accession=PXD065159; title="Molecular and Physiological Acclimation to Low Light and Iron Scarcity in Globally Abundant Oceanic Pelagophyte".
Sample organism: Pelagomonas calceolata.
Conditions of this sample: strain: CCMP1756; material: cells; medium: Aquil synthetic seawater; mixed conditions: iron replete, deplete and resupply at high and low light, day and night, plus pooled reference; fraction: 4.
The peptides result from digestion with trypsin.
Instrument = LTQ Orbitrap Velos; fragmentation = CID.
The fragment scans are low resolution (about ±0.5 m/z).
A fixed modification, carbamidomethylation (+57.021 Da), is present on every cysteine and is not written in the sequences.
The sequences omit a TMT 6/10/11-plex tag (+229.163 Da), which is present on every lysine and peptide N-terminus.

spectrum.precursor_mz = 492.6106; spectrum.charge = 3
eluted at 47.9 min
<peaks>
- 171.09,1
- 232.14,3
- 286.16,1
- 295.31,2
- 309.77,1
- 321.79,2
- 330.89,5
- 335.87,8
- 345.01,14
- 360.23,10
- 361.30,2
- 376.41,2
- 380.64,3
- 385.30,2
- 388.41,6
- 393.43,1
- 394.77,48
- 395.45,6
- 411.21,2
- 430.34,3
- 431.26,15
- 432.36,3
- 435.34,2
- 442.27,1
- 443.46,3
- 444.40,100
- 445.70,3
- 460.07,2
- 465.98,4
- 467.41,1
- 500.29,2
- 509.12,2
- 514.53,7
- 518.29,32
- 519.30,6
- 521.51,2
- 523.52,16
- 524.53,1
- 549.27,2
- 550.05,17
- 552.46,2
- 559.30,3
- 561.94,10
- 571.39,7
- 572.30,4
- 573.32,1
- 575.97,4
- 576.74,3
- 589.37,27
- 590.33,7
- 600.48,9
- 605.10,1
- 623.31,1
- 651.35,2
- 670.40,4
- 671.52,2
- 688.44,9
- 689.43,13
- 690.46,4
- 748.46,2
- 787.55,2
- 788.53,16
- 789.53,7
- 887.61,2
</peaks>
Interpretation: SFGPAVVASAQGR, 0.99
Modifications: only the fixed ones | Molecular formula: C62[13C]4H107N18[15N]O19 | Precursor error: +0.3 ppm | Explained intensity: 69% | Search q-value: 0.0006 | Stretches of unproven order: S1-A5, G12-R13
Peak annotations: y2 +GR 232.14, y3 +Q 360.23, y4 +A 431.26, y5 +S 518.29, y6 +A 589.37, y7 +V 688.44, y7++ 345.01, b5 689.43, b6 +V 788.53, b7 +V 887.61, b7++ 444.40, b9++ +AS 523.52, y7-H2O 670.40, y7-H2O++ 335.87, b4-H2O 600.48, b9-H2O++ 514.53, b10-H2O++ 550.05, y3 iso1 361.30, y4 iso1 432.36, y5 iso1 519.30, y6 iso1 590.33, y7-H2O iso1 671.52, b5 iso1 690.46, b6 iso1 789.53